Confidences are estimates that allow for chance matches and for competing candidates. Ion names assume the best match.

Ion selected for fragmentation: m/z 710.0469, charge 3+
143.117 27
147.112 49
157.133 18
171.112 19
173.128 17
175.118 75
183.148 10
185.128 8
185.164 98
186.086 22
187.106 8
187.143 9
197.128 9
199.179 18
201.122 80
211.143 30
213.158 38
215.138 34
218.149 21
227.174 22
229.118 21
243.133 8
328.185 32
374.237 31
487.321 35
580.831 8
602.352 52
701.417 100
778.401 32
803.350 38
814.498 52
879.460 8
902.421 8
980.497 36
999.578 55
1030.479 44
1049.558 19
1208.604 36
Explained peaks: 147.11 (y1 +K), 218.15 (y2 +A), 374.24 (y4 +GV), 487.32 (y5 +I), 602.35 (y6 +D), 701.42 (y7 +V), 814.50 (y8 +L), 999.58 (y10 +GQ), 803.35 (b7), 902.42 (b8 +V), 1030.48 (b10 +AG), 201.12 (y2-NH3), 143.12 (internal-VA-CO), 171.11 (internal-VA), 185.16 (internal-LV-CO), 186.09 (internal-GQ), 213.16 (internal-LV), 229.12 (internal-ID), 328.19 (internal-IDV)
Match: NPFESIDVAGVGQLVDIGVAK
Confidence: secure
Mass error: -1.1 ppm
Matched intensity: 67%
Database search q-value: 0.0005
Order taken from the database: N1-D7, A9-G10, G12-Q13, G18-V19

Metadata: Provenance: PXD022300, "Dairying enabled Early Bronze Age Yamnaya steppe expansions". The sample: organism: Homo sapiens; material: dental calculus (ancient). Digestion was done with trypsin. Instrument = Q Exactive HF.